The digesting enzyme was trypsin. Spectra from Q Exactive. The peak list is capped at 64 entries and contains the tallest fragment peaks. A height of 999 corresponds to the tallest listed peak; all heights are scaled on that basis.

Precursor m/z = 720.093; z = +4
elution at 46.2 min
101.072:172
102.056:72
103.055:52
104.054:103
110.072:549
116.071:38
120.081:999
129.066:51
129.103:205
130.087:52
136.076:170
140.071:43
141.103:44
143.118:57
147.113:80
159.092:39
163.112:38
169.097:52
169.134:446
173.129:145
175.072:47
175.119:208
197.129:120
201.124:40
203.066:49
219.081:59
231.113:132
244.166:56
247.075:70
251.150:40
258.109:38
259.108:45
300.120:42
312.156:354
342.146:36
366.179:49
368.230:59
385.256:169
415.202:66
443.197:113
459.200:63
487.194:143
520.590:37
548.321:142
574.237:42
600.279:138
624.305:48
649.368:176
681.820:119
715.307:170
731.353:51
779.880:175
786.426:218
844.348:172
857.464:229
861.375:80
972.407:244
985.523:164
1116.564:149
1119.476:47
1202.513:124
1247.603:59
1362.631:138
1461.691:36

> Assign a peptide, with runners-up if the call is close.
DSFHLDEQFTVPVDMMQAHTYPLR (99%)

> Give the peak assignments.
F immonium 120.081
H immonium 110.072
int. VP-28 169.134
int. PVD 312.156
b8 972.407
y7 857.464
y6 786.426
y1 175.119
y5 649.368
y13(2+) 779.880
Q immonium 101.072
b7 844.348
b6 715.307
Y immonium 136.076
y3 385.256
y8 985.523
y9 1116.564
int. TV-28 173.129
b4 487.194
y4 548.321
b5 600.279
y11 1362.631
b10-18 1202.513
int. VP 197.129
y11(2+) 681.820
int. PVDM 443.197
M immonium 104.054
E immonium 102.056
int. DM 247.075
a4 459.200
y10 1247.603
int. DM-28 219.081
y3-17 368.230
y12(2+) 731.353
int. HLD 366.179
b2 203.066
y10(2+) 624.305
a2 175.072
b9 1119.476
int. PVDMM 574.237
int. TV 201.124
int. HL 251.150
int. EQ 258.109
y12 1461.691